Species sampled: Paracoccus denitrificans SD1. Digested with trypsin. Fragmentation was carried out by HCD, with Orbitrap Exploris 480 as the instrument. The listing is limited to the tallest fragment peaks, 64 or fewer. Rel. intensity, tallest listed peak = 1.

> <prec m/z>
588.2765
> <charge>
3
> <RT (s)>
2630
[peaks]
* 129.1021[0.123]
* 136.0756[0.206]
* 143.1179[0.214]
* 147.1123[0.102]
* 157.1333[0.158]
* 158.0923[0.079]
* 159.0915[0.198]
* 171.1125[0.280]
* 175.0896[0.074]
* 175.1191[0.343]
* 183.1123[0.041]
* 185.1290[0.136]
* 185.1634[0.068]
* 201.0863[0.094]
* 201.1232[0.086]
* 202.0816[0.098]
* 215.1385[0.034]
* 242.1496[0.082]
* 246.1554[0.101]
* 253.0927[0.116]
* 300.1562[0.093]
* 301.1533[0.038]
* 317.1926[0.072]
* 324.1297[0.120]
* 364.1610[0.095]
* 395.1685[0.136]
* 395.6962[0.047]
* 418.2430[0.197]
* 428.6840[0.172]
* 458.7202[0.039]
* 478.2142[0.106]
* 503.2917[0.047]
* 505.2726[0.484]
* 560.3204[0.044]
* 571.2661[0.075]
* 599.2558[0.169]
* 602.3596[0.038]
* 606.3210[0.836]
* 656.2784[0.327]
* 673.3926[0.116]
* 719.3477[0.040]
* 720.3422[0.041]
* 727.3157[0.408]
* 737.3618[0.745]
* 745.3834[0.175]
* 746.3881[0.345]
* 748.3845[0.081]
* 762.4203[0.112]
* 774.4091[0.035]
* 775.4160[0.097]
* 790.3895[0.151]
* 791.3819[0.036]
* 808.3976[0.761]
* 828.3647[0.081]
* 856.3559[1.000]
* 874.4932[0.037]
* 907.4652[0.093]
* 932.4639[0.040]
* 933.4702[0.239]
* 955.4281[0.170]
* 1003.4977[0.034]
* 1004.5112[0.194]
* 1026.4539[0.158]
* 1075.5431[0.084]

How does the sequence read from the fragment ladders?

Given a precursor m/z of 588.2765 and a charge of 3+, the neutral mass equals 1761.808 Da.

y series, C-terminal end first, starting from the mass of water plus a proton (19.018):
y1 175.1191: +156.1013 = R
y2 246.1554: +71.0363 = A
y3 317.1926: +71.0372 = A
y4 418.2430: +101.0504 = T
y5 505.2726: +87.0296 = S
y6 606.3210: +101.0484 = T
y7 737.3618: +131.0408 = M
y8 808.3976: +71.0358 = A
y9 907.4652: +99.0676 = V
Spacing between the final y ion and MH+: 855.35 = unidentified residues

b ions, from the N-terminus, starting at a proton (1.007):
b2 253.0927: +252.0854 = a gap, perhaps D + H
b3 324.1297: +71.0370 = A
b4 395.1685: +71.0388 = A
b6 599.2558: +204.0873 = a gap, perhaps F + G
b7 656.2784: +57.0226 = G
b8 727.3157: +71.0373 = A
b9 856.3559: +129.0402 = E
b10 955.4281: +99.0722 = V
b11 1026.4539: +71.0258 = A

These steps get as far as <252.0854>AA<204.0873>GAEVAMTSTAAR, leaving the gaps open.

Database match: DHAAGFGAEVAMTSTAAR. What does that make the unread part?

252.0854 = DH (calculated 252.086)
204.0873 = GF (calculated 204.090)
Calculated mass 1761.810 Da; observed 1761.808 Da.

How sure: 99%
What each peak is: 143.12 -> internal-VA-CO, 158.09 -> y1-NH3+, 171.11 -> internal-VA, 175.12 -> y1+, 201.09 -> internal-AE, 246.16 -> y2+, 253.09 -> b2+, 300.16 -> internal-AEV, 317.19 -> y3+, 324.13 -> b3+, 364.16 -> b8++, 395.17 -> b4+, 395.70 -> y8-H2O++, 418.24 -> y4+, 428.68 -> b9++, 478.21 -> b10++, 505.27 -> y5+, 571.27 -> a6+, 599.26 -> b6+, 606.32 -> y6+, 656.28 -> b7+, 719.35 -> y7-H2O+, 720.34 -> y15++, 727.32 -> b8+, 737.36 -> y7+, 790.39 -> y8-H2O+, 808.40 -> y8+, 828.36 -> a9+, 856.36 -> b9+, 907.47 -> y9+, 955.43 -> b10+, 1026.45 -> b11+